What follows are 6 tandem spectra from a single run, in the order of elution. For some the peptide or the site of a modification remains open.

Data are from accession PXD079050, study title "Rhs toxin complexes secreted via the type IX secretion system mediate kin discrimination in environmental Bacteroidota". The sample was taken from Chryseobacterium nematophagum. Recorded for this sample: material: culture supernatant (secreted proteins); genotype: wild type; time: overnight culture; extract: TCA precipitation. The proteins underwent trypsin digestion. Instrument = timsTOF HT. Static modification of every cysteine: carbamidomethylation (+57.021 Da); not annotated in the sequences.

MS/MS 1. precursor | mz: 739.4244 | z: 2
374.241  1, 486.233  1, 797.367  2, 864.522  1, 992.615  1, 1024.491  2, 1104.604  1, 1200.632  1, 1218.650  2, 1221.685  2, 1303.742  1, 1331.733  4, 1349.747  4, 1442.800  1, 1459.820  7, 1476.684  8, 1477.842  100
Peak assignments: 374.24 (y3 +NIK); 864.52 (y7); 992.62 (y8 +K); 1221.69 (y10 +ND); 1349.75 (y11 +Q); 486.23 (b4); 1104.60 (b9); 1218.65 (b10 +N); 1331.73 (b11 +I); 1200.63 (b10-H2O); 1303.74 (a11); 1477.84 (parent)
Peptide candidates:
#1 KQNDKLTYINIK (prob. 0.90)

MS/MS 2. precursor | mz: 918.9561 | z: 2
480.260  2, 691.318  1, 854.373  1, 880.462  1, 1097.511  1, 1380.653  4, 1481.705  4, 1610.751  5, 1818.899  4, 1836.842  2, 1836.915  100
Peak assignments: 480.26 (y4); 854.37 (y7 +EMN); 1097.51 (y9 +KD); 1380.65 (y12 +PSV); 1481.71 (y13 +T); 1610.75 (y14 +E); 1836.92 (parent)
Peptide candidates:
#1 LIETPSVKDEMNGTFR (prob. 0.90)

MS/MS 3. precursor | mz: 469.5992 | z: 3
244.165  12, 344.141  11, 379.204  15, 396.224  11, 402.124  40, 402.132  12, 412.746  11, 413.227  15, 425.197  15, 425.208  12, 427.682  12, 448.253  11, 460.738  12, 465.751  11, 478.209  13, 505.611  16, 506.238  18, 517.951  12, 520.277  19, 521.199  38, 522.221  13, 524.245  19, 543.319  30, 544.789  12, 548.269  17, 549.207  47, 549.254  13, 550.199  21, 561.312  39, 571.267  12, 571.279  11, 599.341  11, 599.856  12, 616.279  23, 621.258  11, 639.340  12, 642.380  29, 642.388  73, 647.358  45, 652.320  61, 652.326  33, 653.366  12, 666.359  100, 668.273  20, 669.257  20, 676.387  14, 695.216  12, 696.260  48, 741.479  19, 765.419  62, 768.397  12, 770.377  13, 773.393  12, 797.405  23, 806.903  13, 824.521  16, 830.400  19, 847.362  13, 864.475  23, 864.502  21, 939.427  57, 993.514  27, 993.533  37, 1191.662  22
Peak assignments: 652.33 (y5); 765.42 (y6 +I); 864.48 (y7 +V); 993.53 (y8 +E); 561.31 (y9++ +K); 647.36 (y11++ +TA); 543.32 (b5); 642.38 (b6 +V); 520.28 (y4-NH3)
Peptide candidates:
#1 LTAKEVIDNYLK (prob. 0.50)
#2 LTAKEVIDNYIK (prob. 0.50)
These differ only by I and L, which have the same mass.

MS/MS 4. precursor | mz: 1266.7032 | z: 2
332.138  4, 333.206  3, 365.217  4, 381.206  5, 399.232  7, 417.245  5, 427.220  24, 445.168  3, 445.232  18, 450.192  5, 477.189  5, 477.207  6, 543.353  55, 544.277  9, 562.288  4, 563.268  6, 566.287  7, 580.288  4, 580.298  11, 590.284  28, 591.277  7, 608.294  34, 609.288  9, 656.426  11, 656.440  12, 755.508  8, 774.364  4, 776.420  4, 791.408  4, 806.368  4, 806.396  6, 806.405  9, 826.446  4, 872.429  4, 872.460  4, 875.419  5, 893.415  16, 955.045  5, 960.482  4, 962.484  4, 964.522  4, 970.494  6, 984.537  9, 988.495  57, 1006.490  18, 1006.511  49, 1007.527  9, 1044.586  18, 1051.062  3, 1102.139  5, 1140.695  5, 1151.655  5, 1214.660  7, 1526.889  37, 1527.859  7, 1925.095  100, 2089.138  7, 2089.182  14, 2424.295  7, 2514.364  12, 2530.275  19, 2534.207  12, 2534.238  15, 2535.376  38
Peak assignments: 543.35 (y5); 656.44 (y6 +L); 755.51 (y7 +V); 1140.70 (y11); 1526.89 (y15); 1925.10 (y19); 1044.59 (y20++ +Y); 1151.66 (y22++ +TI); 445.23 (b4); 608.29 (b5 +Y); 806.40 (b7 +PT); 893.42 (b8 +S); 1006.51 (b9 +I); 427.22 (b4-H2O); 590.28 (b5-H2O); 875.42 (b8-H2O); 988.50 (b9-H2O); 580.30 (a5)
Peptide candidates:
#1 TETIYPTSIPTTSTGNLVLPLSVK (prob. 0.90)

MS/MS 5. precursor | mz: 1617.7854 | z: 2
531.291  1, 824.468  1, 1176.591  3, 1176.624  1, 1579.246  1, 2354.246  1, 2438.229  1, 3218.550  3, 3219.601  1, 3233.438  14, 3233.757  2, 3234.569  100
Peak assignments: 531.29 (y4); 1176.59 (y10); 824.47 (b8); 3234.57 (parent)
Peptide candidates:
#1 VQNALGQIINSYYDSGTSFPANYSIDIQR (prob. 0.60)

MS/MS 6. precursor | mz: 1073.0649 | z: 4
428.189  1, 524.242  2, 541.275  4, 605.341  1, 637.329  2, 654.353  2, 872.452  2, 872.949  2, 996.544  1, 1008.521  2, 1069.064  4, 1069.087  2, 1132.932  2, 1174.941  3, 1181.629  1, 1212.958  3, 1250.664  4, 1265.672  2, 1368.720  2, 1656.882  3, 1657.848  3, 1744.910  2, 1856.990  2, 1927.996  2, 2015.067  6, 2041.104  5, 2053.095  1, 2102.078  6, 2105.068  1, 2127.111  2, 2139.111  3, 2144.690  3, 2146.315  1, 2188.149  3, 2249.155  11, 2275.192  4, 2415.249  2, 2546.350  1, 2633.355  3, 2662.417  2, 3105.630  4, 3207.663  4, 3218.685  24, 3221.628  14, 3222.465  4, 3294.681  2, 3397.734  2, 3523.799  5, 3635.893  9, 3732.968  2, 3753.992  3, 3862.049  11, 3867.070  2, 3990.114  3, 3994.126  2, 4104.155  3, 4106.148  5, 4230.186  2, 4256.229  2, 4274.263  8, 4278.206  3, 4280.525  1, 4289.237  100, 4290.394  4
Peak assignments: 1656.88 (y16); 872.45 (y17++ +S); 1856.99 (y18 +I); 2015.07 (y20 +GT); 2102.08 (y21 +S); 2249.16 (y22 +F); 1181.63 (y23++ +I); 3105.63 (y29); 1174.94 (y33+++); 3635.89 (y34 +L); 3862.05 (y36 +II); 3990.11 (y37 +Q); 4104.16 (y38 +N); 1368.72 (y38+++); 428.19 (b4); 541.28 (b5 +I); 654.35 (b6 +I); 996.54 (b9 +LQT); 1928.00 (b17); 2041.10 (b18 +I); 2188.15 (b19 +F); 2275.19 (b20 +S); 2546.35 (b23 +GTI); 2633.36 (b24 +S); 524.24 (b5-NH3); 637.33 (b6-NH3); 2415.25 (b22-H2O); 4289.24 (parent); 872.95 (y17++ 13C)
Peptide candidates:
#1 ANNQIILQTSTPKLEEFIFSGTISGIYDPNGKAPVNINGK (prob. 0.90)